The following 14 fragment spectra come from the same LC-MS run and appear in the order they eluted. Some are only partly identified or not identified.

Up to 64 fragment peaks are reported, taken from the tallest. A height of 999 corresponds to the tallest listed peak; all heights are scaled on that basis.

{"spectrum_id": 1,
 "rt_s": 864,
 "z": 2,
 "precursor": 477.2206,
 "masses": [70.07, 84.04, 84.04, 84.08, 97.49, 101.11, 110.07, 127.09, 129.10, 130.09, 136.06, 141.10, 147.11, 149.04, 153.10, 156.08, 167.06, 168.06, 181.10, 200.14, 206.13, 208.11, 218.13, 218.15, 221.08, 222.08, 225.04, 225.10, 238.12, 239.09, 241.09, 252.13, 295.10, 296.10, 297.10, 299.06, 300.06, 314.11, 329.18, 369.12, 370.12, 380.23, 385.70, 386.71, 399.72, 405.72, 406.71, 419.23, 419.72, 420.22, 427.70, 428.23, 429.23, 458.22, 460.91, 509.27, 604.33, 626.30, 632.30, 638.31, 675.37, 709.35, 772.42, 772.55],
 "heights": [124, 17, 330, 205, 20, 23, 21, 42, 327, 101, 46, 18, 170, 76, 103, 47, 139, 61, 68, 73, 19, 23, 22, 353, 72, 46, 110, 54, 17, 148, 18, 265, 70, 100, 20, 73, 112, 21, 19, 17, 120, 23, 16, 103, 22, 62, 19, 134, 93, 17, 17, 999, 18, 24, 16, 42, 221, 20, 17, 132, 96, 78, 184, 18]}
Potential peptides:
- T(ph)PAKEEAK, probability 99%
Precursor mass error: -0.0 ppm
Order not shown by the fragments: K4-E6
Marked peaks:
70.07 imm(P)
84.04 imm(E-H2O)
84.08 imm(K-NH3)
101.11 imm(K)
129.10 y1-H2O+
130.09 y1-NH3+
147.11 y1+
181.10 b2-H3PO4+
200.14 y2-H2O+
218.15 y2+
252.13 b3-H3PO4+
329.18 y3-H2O+
380.23 b4-H3PO4+
386.71 y7++
428.23 precursor-H3PO4++
458.22 y4-H2O+
509.27 b5-H3PO4+
604.33 y5+
638.31 b6-H3PO4+
675.37 y6+
709.35 b7-H3PO4+
772.42 y7+

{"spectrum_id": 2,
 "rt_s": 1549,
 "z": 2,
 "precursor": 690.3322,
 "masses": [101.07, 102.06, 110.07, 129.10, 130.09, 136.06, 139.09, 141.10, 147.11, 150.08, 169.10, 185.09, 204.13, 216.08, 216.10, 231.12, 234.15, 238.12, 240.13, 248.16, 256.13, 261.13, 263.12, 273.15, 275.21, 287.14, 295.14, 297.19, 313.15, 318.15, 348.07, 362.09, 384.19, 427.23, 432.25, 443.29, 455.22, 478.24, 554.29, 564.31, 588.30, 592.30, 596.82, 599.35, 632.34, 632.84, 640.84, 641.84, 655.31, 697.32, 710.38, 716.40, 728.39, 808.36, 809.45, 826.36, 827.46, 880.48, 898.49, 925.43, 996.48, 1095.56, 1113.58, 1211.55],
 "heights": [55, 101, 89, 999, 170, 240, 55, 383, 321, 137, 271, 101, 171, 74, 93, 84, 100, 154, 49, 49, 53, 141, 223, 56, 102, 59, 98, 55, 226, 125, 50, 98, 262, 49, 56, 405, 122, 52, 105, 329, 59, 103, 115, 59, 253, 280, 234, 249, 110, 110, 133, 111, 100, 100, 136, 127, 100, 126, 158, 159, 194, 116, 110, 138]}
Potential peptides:
- APSQAVESS(ph)PAKK, probability 95%
Precursor mass error: +0.4 ppm
Order not shown by the fragments: A1-P2, S8-S9, P10-A11
Marked peaks:
101.07 imm(Q)
102.06 imm(E)
129.10 y1-H2O+
130.09 y1-NH3+
141.10 a2+
147.11 y1+
169.10 b2+
238.12 b3-H2O+
256.13 b3+
275.21 y2+
287.14 SQA internal
295.14 PSQ-H2O internal
297.19 PAK internal
313.15 PSQ internal
384.19 b4+
427.23 a5+
443.29 y4+
455.22 b5+
554.29 b6+
599.35 y6-H3PO4+
697.32 y6+
728.39 y7-H3PO4+
808.36 y7-H2O+
826.36 y7+
827.46 y8-H3PO4+
898.49 y9-H3PO4+
925.43 y8+
996.48 y9+
1113.58 y11-H3PO4+
1211.55 y11+

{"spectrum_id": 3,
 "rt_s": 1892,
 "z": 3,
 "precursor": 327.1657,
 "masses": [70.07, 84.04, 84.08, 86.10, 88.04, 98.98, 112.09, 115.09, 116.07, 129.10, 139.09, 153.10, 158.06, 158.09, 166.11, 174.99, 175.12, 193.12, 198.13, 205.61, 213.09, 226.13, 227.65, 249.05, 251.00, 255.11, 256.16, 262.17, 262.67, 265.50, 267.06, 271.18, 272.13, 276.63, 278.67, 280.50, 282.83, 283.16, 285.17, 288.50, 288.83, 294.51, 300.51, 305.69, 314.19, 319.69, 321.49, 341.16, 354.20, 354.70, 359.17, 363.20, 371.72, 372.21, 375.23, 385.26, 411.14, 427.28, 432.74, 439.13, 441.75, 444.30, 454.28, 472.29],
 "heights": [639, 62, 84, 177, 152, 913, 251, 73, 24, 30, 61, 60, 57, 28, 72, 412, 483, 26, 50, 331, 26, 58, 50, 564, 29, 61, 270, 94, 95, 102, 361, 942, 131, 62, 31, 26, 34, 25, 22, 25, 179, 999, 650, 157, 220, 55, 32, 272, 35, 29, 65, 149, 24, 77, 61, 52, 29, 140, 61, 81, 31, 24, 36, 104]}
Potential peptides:
- DRS(ph)PLRR, probability 99%
Precursor mass error: -0.8 ppm
Order not shown by the fragments: D1-R2
Marked peaks:
70.07 imm(P)
86.10 imm(L/I)
88.04 a1+
112.09 imm(R-NH3)
158.09 y1-NH3+
166.11 y2++
175.12 y1+
255.11 b2-NH3+
262.67 y4-NH3++
271.18 y4++
272.13 b2+
294.51 precursor-H3PO4+++
305.69 y5-H3PO4++
314.19 y2-NH3+
321.49 precursor-NH3+++
341.16 b3-H3PO4+
354.20 b6-H3PO4++
411.14 a3+
427.28 y3-NH3+
439.13 b3+
444.30 y3+

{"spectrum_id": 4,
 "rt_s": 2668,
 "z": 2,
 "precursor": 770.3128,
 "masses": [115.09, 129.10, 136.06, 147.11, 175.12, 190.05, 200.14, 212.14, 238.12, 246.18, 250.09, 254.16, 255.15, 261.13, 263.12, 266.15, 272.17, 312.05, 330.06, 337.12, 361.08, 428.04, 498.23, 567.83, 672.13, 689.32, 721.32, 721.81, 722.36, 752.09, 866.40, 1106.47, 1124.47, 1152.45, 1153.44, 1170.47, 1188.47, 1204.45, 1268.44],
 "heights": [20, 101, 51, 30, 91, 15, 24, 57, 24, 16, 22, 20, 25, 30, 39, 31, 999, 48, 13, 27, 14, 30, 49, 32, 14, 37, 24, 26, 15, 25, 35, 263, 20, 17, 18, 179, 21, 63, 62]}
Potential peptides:
- (ac)-M(ox)DVAES(ph)PERDPR, probability 90%
Precursor mass error: +2.5 ppm
Order not shown by the fragments: D2-D10
Marked peaks:
175.12 y1+
190.05 b1+
254.16 y2-H2O+
255.15 y2-NH3+
272.17 y2+
498.23 PERD internal
721.32 precursor-H3PO4++
1170.47 b10-H3PO4+
1204.45 b10-CH4SO+
1268.44 b10+

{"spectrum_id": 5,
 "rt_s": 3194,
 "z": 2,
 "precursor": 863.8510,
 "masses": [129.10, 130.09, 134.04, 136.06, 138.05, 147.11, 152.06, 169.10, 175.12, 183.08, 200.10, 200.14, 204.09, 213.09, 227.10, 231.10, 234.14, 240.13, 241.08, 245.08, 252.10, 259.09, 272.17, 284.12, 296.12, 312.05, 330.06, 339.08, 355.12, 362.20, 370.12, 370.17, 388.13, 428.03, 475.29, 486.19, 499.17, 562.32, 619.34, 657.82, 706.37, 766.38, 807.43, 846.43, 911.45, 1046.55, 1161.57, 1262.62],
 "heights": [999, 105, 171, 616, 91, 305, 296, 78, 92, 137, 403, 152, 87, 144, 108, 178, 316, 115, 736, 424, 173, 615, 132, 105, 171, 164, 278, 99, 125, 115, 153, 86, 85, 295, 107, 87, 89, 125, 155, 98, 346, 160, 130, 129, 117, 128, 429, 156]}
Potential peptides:
- AQS(ph)TDS(ph)LGTSGSLQSK, probability 80%
- AQS(ph)TDSLGT(ph)SGSLQSK, probability 15%
Marked peaks, assuming the first:
129.10 y1-H2O+
130.09 y1-NH3+
147.11 y1+
183.08 b2-NH3+
200.10 b2+
234.14 y2+
362.20 y3+
370.17 b4-H3PO4+
475.29 y4+
562.32 y5+
619.34 y6+
706.37 y7+
807.43 y8+
846.43 y9-H2O+
1046.55 y11-H3PO4+
1161.57 y12-H3PO4+
1262.62 y13-H3PO4+

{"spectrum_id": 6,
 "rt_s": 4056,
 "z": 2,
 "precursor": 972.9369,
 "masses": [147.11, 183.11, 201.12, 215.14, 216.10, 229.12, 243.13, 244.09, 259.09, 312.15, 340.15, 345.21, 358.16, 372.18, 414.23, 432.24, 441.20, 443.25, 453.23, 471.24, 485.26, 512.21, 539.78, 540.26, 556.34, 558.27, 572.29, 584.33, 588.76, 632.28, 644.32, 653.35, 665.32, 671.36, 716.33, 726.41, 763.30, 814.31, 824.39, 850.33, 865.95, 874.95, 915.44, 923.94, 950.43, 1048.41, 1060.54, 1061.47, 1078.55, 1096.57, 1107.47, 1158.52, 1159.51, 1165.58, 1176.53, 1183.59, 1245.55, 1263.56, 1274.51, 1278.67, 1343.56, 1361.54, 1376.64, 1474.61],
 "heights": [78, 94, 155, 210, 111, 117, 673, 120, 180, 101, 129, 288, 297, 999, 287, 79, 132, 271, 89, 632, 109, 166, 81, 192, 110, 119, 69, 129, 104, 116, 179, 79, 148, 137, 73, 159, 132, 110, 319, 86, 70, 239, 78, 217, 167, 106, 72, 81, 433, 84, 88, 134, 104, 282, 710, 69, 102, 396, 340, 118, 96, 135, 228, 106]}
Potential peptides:
- IEEVLSPEGS(ph)PSKS(ph)PTK, probability 90%
- IEEVLSPEGS(ph)PS(ph)KSPTK, probability 5%
Precursor mass error: +3.2 ppm
Order not shown by the fragments: I1-E2, P7-E8, G9-S10, P11-K13, P15-T16
Marked peaks, assuming the first:
147.11 y1+
183.11 LS-H2O internal
201.12 LS internal
215.14 a2+
229.12 EV internal
243.13 b2+
259.09 EE internal
340.15 EEV-H2O internal
345.21 y3+
358.16 EEV internal
372.18 b3+
414.23 y4-H3PO4+
443.25 a4+
453.23 b4-H2O+
471.24 b4+
512.21 y4+
556.34 a5+
584.33 b5+
588.76 y11-H3PO4++
632.28 y12-H3PO4++
653.35 b6-H2O+
671.36 b6+
726.41 y7-H3PO4+
824.39 y7+
923.94 precursor-H3PO4++
950.43 y9-H3PO4+
1048.41 y9+
1176.53 y11-H3PO4+
1263.56 y12-H3PO4+
1274.51 y11+
1361.54 y12+
1376.64 y13-H3PO4+
1474.61 y13+

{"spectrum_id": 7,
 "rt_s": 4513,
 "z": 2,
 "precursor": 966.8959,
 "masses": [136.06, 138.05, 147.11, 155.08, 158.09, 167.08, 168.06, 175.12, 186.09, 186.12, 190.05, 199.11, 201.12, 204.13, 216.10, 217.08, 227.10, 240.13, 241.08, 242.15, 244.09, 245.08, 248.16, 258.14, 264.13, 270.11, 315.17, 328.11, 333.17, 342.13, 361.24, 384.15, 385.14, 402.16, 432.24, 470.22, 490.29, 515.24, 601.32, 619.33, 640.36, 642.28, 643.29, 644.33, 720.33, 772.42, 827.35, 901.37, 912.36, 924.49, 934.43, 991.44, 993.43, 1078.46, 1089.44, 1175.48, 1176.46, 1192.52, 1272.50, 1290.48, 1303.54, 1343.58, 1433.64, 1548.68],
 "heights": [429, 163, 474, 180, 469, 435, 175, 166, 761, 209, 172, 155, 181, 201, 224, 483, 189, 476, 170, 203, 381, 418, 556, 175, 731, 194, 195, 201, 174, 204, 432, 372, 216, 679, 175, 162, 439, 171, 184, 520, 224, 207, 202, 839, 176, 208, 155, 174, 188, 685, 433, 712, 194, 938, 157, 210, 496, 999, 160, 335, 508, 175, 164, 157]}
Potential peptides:
- NATDLQNSGMS(ph)DEELTK, probability 99%
Precursor mass error: -2.4 ppm
Order not shown by the fragments: N1-A2, T3-D4, S8-M10, S11-D12
Marked peaks:
147.11 y1+
158.09 a2+
186.09 b2+
217.08 TD internal
242.15 LQ internal
245.08 DE internal
248.16 y2+
270.11 b3-NH3+
361.24 y3+
384.15 b4-H2O+
385.14 b4-NH3+
402.16 b4+
490.29 y4+
515.24 b5+
601.32 y5-H2O+
619.33 y5+
643.29 b6+
827.35 b8-NH3+
901.37 y7+
934.43 y8-H3PO4+
991.44 y9-H3PO4+
1078.46 y10-H3PO4+
1176.46 y10+
1192.52 y11-H3PO4+
1272.50 y11-H2O+
1290.48 y11+
1433.64 y13-H3PO4+
1548.68 y14-H3PO4+

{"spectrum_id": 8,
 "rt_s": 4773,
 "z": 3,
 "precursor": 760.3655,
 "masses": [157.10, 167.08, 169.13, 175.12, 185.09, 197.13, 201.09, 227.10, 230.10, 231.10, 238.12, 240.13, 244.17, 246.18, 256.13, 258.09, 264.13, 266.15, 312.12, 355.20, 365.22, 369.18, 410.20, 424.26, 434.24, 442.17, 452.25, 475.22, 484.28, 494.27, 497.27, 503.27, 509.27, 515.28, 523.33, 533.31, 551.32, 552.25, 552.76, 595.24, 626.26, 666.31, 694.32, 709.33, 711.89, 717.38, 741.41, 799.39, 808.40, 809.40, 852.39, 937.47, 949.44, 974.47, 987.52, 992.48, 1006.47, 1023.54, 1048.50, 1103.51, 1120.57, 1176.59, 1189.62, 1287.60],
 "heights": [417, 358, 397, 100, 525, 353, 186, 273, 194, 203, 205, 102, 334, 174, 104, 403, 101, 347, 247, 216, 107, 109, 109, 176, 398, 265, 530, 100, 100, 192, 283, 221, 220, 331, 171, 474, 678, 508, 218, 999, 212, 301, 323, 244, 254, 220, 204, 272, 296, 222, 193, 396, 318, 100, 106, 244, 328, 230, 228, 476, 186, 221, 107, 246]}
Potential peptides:
- VPPASVPC(cam)PSPSPGPSAVPSS(ph)PK, probability 85%
- VPPASVPC(cam)PSPSPGPSAVPS(ph)SPK, probability 10%
Precursor mass error: +1.8 ppm
Order not shown by the fragments: V1-P2, P3-A4, P7-C8, P9-S10, P11-S12, S16-A17, P19-S21, P22-K23
Marked peaks, assuming the first:
157.10 y3-H3PO4++
167.08 PS-H2O internal
169.13 a2+
185.09 PS internal
197.13 b2+
230.10 PC(cam)-CO internal
238.12 PAS-H2O internal
244.17 y2+
256.13 PAS internal
258.09 PC(cam) internal
266.15 PPA internal
355.20 PASV internal
365.22 b4+
369.18 PSPS internal
410.20 PGPSA internal
424.26 a5+
434.24 b5-H2O+
442.17 PC(cam)PS internal
452.25 b5+
475.22 y9++
497.27 y5-H3PO4+
503.27 y11-H3PO4++
509.27 PGPSAV internal
523.33 a6+
533.31 b6-H2O+
551.32 b6+
552.25 y11++
595.24 y5+
626.26 PC(cam)PSPS internal
694.32 y6+
808.40 b8+
852.39 y8+
949.44 y9+
974.47 b10-H2O+
992.48 b10+
1006.47 y10+
1103.51 y11+
1176.59 b12+
1189.62 y13-H3PO4+
1287.60 y13+

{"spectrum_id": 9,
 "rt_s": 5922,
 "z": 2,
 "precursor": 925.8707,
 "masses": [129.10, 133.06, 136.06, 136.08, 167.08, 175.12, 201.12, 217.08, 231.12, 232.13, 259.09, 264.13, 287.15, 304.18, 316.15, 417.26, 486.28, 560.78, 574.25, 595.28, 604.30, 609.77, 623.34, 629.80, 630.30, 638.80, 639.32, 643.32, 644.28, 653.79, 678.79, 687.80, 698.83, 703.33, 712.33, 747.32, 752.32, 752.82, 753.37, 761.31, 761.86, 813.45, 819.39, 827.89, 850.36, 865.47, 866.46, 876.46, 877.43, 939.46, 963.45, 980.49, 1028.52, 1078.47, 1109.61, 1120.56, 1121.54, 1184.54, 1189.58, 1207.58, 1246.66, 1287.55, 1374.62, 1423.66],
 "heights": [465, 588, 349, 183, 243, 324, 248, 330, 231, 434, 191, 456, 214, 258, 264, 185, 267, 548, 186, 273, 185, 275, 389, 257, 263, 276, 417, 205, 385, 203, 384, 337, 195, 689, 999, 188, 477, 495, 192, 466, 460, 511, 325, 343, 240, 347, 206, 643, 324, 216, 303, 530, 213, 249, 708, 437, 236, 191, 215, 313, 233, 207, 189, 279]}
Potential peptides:
- FRIS(ph)HELDS(ph)ASSEVN, probability 95%
Precursor mass error: -0.9 ppm
Protein match: Osteopontin isoform a (SPP1, F7F5M6)
Position in protein: 300-314
Order not shown by the fragments: F1-R2, S4-E6, S9-E13
Marked peaks:
133.06 y1+
232.13 y2+
287.15 b2-NH3+
304.18 b2+
316.15 SEV internal
417.26 b3+
486.28 b4-H3PO4+
574.25 b9-H3PO4++
609.77 b10-H3PO4++
623.34 b5-H3PO4+
761.31 b13-H3PO4++
850.36 b6+
865.47 b7-H3PO4+
963.45 b7+
980.49 b8-H3PO4+
1078.47 b8+

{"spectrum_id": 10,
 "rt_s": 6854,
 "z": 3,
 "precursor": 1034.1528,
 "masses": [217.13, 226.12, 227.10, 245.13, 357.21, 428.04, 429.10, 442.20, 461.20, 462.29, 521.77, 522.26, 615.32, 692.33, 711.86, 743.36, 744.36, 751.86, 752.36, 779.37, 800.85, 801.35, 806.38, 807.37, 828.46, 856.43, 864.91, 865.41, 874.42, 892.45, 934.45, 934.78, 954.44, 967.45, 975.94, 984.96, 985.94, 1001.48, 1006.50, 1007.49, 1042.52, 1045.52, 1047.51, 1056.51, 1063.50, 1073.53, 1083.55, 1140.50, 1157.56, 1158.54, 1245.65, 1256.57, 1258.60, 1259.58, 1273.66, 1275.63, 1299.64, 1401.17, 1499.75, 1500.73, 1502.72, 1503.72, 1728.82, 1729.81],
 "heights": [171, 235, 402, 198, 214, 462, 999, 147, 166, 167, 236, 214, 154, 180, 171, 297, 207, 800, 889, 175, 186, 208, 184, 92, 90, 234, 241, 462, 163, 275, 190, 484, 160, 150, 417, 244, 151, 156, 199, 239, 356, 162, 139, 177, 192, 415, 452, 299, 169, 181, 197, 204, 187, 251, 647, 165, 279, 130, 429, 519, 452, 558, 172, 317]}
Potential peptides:
- LC(cam)EEEAVIADKNNIENLM(ox)S(ph)TLKQWR, probability 30%
- C(cam)AAPRPPS(ph)SSPEQRTGQPSALGDTSVNGPV, probability 20%
- LC(cam)EEEAVIADKNNIENLM(ox)ST(ph)LKQWR, probability 15%
- other, probability 35%
Marked peaks, assuming the first:
245.13 y3++
357.21 y5-NH3++
864.91 b15++
865.41 b15++ 13C
1001.48 precursor-H3PO4+++
1258.60 b11+
1728.82 b15+
1729.81 b15+ 13C

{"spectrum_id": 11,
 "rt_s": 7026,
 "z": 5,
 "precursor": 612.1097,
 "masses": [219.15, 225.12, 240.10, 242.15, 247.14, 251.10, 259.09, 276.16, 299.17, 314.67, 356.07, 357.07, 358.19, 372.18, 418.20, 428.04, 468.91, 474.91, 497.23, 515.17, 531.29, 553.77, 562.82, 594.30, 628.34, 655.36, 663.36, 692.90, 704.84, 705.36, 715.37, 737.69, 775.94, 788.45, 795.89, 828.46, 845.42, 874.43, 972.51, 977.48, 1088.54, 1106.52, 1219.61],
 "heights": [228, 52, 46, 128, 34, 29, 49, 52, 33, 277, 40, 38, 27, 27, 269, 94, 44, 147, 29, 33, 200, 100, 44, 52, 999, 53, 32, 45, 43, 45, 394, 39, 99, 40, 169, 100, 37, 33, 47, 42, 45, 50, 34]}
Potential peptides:
- LQGLHRQPGLRQPS(ph)PSHDGSLSPLQDR, probability 90%
Precursor mass error: +0.6 ppm
Order not shown by the fragments: L1-Q2, L4-Q12, P13-S14, P15-D18, G19-S20, Q25-R27
Marked peaks:
225.12 b2-NH3+
242.15 b2+
299.17 b3+
314.67 y5++
358.19 y6++
418.20 y3+
531.29 y4+
628.34 y5+
692.90 b12++
704.84 y13++
715.37 y6+
775.94 b14-H3PO4++
828.46 y7+
972.51 y9+
1106.52 b20-NH3++

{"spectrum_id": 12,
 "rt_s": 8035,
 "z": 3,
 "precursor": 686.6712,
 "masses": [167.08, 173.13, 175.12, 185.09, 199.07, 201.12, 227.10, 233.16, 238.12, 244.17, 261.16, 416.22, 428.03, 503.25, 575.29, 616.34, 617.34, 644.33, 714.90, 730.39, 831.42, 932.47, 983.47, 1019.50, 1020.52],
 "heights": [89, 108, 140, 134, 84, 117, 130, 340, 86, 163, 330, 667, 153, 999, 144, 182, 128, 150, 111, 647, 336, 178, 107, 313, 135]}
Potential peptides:
- LFSLS(ph)NPSLSTTNLSGPSR, probability 55%
- LFS(ph)LSNPSLSTTNLSGPSR, probability 30%
- LFSLSNPS(ph)LSTTNLSGPSR, probability 10%
Marked peaks, assuming the first:
167.08 PS-H2O internal
173.13 SL-CO internal
175.12 y1+
185.09 PS internal
201.12 SL internal
233.16 a2+
261.16 b2+
416.22 y4+
503.25 y5+
616.34 y6+
644.33 b6-H3PO4+
730.39 y7+
831.42 y8+
932.47 y9+
1019.50 y10+

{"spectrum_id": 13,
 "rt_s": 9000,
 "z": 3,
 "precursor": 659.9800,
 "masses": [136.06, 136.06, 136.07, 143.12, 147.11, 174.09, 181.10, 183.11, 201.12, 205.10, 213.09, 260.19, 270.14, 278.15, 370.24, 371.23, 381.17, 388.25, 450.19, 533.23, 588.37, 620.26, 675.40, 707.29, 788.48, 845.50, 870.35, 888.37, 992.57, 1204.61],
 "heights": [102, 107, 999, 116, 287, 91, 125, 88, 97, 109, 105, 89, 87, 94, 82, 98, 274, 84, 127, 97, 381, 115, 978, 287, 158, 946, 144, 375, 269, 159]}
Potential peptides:
- SST(ph)PPGESYFGLSSLQLK, probability 40%
- S(ph)STPPGESYFGLSSLQLK, probability 20%
- SS(ph)TPPGESYFGLSSLQLK, probability 20%
- SSTPPGES(ph)YFGLSSLQLK, probability 10%
Marked peaks, assuming the first:
136.07 imm(Y)
147.11 y1+
183.11 LS-H2O internal
201.12 LS internal
205.10 FG internal
260.19 y2+
370.24 y3-H2O+
371.23 y3-NH3+
381.17 PPGE internal
388.25 y3+
588.37 y5+
675.40 y6+
788.48 y7+
845.50 y8+
888.37 b9-H3PO4+
992.57 y9+

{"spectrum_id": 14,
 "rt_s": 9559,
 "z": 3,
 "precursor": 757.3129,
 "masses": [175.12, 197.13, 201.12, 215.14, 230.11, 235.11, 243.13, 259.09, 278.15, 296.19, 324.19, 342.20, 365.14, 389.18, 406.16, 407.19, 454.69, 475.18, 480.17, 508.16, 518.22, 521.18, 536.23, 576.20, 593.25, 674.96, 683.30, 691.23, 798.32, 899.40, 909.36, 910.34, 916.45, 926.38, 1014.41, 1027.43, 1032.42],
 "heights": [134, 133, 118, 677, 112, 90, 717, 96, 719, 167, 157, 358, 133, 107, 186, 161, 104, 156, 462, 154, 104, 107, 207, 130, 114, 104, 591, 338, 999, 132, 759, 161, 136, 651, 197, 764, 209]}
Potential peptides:
- ELVLS(ph)S(ph)PEDLTQDFEEMK, probability 99%
Precursor mass error: +0.8 ppm
Order not shown by the fragments: E1-L2, L4-L10, M17-K18
Marked peaks:
215.14 a2+
230.11 TQ internal
243.13 b2+
259.09 EE internal
278.15 y2+
324.19 b3-H2O+
342.20 b3+
389.18 y3-H2O+
406.16 FEE internal
407.19 y3+
454.69 y7-H2O++
518.22 y4-H2O+
521.18 DFEE internal
536.23 y4+
683.30 y5+
798.32 y6+
909.36 y7-NH3+
926.38 y7+
1027.43 y8+
1032.42 b9-H3PO4+

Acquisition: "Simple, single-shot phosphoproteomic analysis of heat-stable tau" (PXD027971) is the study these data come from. Organisms in this study: Macaca mulatta and Rattus norvegicus. The study develops an antibody-free, single-shot LC-MS/MS method to profile phosphorylation across the whole heat-stable tau protein, first in young versus aged rat frontal cortex and then in rhesus macaque prefrontal cortex. Macaques of different ages, young (<18 years) and aged (>18 years), including an aged animal with known low tau phosphorylation, were analysed. Each sample was run as total lysate and after TiO2 phosphopeptide enrichment, using either DTT or TCEP reduction. Recorded for this sample: material: dorsolateral prefrontal cortex; time: 28.6 years of age; age group: aged; extract: heat-stable fraction, TiO2 phosphopeptide enrichment. The sample was digested using trypsin. Instrument | Q Exactive.